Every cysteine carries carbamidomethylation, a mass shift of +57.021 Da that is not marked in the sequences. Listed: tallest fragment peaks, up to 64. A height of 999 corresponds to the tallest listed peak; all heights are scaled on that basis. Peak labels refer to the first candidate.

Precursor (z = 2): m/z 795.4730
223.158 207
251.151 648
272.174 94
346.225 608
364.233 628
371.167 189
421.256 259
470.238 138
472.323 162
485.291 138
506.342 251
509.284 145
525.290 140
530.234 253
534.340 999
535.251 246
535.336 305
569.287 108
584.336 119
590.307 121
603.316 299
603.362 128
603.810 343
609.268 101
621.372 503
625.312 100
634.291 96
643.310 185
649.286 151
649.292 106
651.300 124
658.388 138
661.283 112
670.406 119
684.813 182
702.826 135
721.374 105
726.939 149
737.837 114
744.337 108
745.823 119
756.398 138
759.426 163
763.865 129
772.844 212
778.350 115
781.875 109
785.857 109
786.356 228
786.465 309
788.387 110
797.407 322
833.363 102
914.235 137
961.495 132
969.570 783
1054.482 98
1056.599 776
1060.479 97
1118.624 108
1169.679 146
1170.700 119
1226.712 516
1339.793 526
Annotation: y4+ 472.323; y6+ +GE 658.388; y7+ +T 759.426; y9+ +PL 969.570; y9++ 485.291; y10+ +S 1056.599; y11+ +I 1169.679; y12+ +G 1226.712; y13+ +L 1339.793; y13++ 670.406; y14++ +L 726.939; b2+ +HL 251.151; b3+ +L 364.233; b4+ +G 421.256; b5+ +I 534.340; b6+ +S 621.372; b11+ 1118.624; y5-NH3+ 584.336; b3-H2O+ 346.225; b6-H2O+ 603.362; a2+ 223.158; a5+ 506.342; p-H2O++ 786.465
Sequence: HLLGISPLTGEALLR
Estimated confidence: 99%
Modifications: none
Chemical formula: C72H124N20O20
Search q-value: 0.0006
Protein: Endo-1,4-beta-xylanase Z (xynZ, P10478)
Measured neutral mass: 1588.931 Da
Order taken from the database: P7-L8, G10-E11, A12-R15

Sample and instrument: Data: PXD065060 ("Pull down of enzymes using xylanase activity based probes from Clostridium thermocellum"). The sample originates from Acetivibrio thermocellus DSM 2360. Sample conditions: strain: DSM 2360; material: secretome; medium: MTC medium with cellobiose. Digest: trypsin. Source instrument: timsTOF HT.